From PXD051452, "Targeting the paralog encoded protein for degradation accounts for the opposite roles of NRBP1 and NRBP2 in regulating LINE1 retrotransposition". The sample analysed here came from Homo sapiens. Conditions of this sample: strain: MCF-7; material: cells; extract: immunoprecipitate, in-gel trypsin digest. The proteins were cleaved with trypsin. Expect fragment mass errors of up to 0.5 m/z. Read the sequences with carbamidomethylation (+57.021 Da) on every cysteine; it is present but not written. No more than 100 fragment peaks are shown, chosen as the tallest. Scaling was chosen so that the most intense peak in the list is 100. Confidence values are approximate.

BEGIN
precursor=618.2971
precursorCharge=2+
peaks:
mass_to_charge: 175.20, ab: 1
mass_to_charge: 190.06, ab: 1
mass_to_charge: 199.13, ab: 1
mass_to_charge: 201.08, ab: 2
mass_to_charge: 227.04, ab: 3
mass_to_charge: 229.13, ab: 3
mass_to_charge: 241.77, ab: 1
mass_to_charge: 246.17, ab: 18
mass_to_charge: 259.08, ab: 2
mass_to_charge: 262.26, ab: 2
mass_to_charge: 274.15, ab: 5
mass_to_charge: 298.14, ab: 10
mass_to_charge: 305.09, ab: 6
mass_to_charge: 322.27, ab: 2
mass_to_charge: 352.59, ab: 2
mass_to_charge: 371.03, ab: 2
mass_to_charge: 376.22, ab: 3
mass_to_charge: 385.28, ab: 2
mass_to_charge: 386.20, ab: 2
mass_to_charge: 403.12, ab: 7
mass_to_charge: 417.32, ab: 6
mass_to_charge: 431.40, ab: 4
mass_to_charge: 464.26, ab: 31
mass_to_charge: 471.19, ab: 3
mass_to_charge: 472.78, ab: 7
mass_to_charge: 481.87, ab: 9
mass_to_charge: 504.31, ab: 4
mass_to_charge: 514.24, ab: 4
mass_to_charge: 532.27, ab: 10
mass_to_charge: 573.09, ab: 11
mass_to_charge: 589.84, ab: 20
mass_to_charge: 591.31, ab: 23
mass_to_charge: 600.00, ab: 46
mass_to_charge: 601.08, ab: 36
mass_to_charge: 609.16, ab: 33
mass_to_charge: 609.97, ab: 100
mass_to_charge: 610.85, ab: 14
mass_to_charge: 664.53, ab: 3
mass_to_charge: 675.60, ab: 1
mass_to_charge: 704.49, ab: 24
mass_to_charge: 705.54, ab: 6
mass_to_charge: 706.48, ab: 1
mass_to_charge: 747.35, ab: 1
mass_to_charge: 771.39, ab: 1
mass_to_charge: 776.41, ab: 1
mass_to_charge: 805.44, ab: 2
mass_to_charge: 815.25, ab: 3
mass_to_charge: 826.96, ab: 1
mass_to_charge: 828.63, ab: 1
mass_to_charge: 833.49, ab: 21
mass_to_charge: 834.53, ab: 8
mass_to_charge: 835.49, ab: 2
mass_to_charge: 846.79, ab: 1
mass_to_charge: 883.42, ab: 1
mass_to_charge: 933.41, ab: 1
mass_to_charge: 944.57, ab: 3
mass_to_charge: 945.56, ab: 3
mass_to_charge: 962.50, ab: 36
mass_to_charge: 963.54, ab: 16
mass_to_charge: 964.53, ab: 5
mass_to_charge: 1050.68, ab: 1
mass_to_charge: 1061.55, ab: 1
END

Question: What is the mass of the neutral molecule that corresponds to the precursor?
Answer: Mass (neutral) 1234.580 Da, computed as (m/z − 1.00728) × 2.

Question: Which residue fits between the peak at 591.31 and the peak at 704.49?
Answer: The peaks are 113.18 apart, matching leucine or isoleucine (L/I) with residue mass 113.08.

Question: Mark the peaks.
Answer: [(246.17, "a2"), (274.15, "b2"), (385.28, "b3-H2O"), (403.12, "b3"), (417.32, "y6++"), (431.40, "y3"), (472.78, "y7-H2O++"), (481.87, "y7++"), (504.31, "a4"), (514.24, "b4-H2O"), (532.27, "b4"), (591.31, "y4"), (609.16, "parent-H2O++"), (704.49, "y5"), (705.54, "y5 iso1"), (805.44, "b6"), (833.49, "y6"), (834.53, "y6 iso1"), (933.41, "b7"), (944.57, "y7-H2O"), (962.50, "y7"), (963.54, "y7 iso1")]

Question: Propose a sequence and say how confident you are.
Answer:
1. CIEELCQKR	confident, 99%

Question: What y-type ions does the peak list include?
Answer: y3, y4, y5, y6 and y7.